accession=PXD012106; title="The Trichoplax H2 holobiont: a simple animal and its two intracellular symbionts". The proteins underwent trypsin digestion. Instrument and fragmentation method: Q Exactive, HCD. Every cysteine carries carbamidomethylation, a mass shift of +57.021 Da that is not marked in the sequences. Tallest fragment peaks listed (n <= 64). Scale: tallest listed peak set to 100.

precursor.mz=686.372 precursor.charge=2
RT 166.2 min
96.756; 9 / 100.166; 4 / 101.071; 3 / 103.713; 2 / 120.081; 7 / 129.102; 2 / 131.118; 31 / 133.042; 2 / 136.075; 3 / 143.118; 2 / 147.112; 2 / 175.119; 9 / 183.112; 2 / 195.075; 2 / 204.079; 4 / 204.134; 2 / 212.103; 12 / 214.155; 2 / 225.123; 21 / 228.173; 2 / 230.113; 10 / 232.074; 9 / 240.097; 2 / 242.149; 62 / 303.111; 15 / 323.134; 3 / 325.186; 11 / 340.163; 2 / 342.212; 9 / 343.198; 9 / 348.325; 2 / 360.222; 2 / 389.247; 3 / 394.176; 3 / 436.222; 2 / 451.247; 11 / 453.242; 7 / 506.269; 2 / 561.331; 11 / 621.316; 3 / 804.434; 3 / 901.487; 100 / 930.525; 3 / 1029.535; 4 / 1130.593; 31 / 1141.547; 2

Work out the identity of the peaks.
y1 +R (175.119) | y3 +TL (389.247) | y5 +AT (561.331) | y7 +GW (804.434) | y8 +P (901.487) | y8^2+ (451.247) | y10 +TQ (1130.593) | b2 +IQ (242.149) | b3 +T (343.198) | y9-H2O^2+ (506.269) | y11-NH3^2+ (621.316) | b2-NH3 (225.123) | b3-H2O (325.186) | b4-H2O (453.242) | a2 (214.155) | int QT-H2O (212.103) | int QT (230.113) | imm. Q (101.071)

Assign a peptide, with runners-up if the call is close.
IQTQPGWATTLR
How sure: near certain
Competing matches: -

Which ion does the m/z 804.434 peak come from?
m/z 804.434 is due to y7, that is, the last 7 residues (GWATTLR), charge 1+.